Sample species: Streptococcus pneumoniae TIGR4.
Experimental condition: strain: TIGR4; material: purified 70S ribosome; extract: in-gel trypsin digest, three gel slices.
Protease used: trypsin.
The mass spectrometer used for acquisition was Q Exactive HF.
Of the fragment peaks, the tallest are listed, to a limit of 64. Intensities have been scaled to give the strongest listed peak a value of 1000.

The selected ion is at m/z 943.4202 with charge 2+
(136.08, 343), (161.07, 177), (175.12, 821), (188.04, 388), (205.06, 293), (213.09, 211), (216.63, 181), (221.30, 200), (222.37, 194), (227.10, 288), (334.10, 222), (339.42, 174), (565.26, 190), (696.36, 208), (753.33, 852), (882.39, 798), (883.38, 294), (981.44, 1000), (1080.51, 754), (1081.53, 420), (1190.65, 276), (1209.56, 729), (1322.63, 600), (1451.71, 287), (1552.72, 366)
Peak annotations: 175.12 -> y1, 753.33 -> y6, 882.39 -> y7, 981.44 -> y8, 1080.51 -> y9, 1209.56 -> y10, 1322.63 -> y11, 1451.71 -> y12, 1552.72 -> y13, 205.06 -> b2, 334.10 -> b3
Top candidate: GM(ox)ETELEVVEGMQFDR
Posterior probability: 0.99
Modifications: oxidation on M2
Formula: C78H124N20O30S2
Calculated monoisotopic mass: 1884.8234 Da
Precursor error: +1.3 ppm
Intensity explained: 65%
Bonds covered: 10 of 15
Source protein: Chaperonin GroEL (groEL, P0A335)
Position in protein: 180-195
Protein's organism: Streptococcus pneumoniae
Neutral mass: 1884.826 Da